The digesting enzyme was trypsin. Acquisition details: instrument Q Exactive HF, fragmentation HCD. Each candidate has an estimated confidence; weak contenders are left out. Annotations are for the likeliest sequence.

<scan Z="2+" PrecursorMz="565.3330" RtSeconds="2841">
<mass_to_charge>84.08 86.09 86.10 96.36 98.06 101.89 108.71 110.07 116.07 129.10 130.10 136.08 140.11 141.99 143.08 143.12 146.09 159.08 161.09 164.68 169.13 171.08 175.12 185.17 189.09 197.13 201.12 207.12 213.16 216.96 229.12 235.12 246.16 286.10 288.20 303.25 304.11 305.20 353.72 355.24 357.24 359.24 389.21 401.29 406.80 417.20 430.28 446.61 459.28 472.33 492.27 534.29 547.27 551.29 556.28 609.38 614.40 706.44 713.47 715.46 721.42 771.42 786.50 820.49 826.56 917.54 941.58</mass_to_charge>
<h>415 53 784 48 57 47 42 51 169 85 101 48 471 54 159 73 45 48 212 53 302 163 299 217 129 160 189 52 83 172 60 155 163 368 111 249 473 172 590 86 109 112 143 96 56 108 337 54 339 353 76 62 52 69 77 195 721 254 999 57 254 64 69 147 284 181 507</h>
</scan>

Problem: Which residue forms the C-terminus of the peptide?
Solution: It is arginine (R).

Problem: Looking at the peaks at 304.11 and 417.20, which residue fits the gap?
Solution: Peak-to-peak difference 113.09; matches leucine or isoleucine (L/I), residue mass 113.08.

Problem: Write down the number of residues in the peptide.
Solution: A total of 10 residues.

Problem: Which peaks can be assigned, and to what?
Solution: {"L/I immonium": 86.10, "a2": 161.09, "b2-H2O": 171.08, "y1": 175.12, "int(IV-CO)": 185.17, "b2": 189.09, "int(DI-CO)": 201.12, "int(IV)": 213.16, "int(DI)": 229.12, "y2": 246.16, "b3-H2O": 286.10, "b3": 304.11, "int(VK(+56.03)A)": 355.24, "y6^2": 357.24, "y3": 359.24, "a4": 389.21, "b4": 417.20, "y4": 430.28, "y5": 614.40, "y6": 713.47, "b7": 771.42, "y7": 826.56, "y8": 941.58}

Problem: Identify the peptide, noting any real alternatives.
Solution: STDIVK(+56.03)AIAR, probability 0.90